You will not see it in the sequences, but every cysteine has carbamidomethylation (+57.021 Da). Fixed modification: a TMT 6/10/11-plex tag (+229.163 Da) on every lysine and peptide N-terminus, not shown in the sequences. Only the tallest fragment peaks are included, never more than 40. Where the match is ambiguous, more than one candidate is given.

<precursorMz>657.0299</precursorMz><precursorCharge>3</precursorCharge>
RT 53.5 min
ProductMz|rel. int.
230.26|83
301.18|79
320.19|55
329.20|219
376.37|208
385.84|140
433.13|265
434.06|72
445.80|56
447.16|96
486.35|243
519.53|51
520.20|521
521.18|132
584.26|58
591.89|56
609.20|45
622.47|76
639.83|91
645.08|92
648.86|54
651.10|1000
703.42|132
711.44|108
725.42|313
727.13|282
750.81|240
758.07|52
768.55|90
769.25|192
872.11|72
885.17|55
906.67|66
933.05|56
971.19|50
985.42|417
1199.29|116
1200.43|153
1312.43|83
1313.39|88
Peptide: GDENINVLDLHSGK
Posterior probability: 99%
Modifications: only the fixed ones
Molecular formula: C79[13C]8H143N21[15N]2O28
Cleavages seen: 9 of 13
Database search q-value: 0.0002
Protein: NACHT and WD repeat domain-containing protein 2 (Nwd2, Q6P5U7)
Position in protein: 1544-1557
Species: Mus musculus
Precursor neutral mass: 1968.068 Da
Fragment matches:
ion	m/z
y2	433.13
y3	520.20
y4^2+	329.20
y5^2+	385.84
y6	885.17
b4	645.08
b5	758.07
b6	872.11
b7	971.19
b7^2+	486.35
b9	1199.29
b10	1312.43
b11^2+	725.42
b12^2+	769.25
p-H2O^3+	651.10
y2 isotope	434.06
y3 isotope	521.18

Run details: The sample was obtained from Mus musculus. Proteolysis was carried out with trypsin. These are CID spectra. The fragment scans are low resolution (about ±0.5 m/z).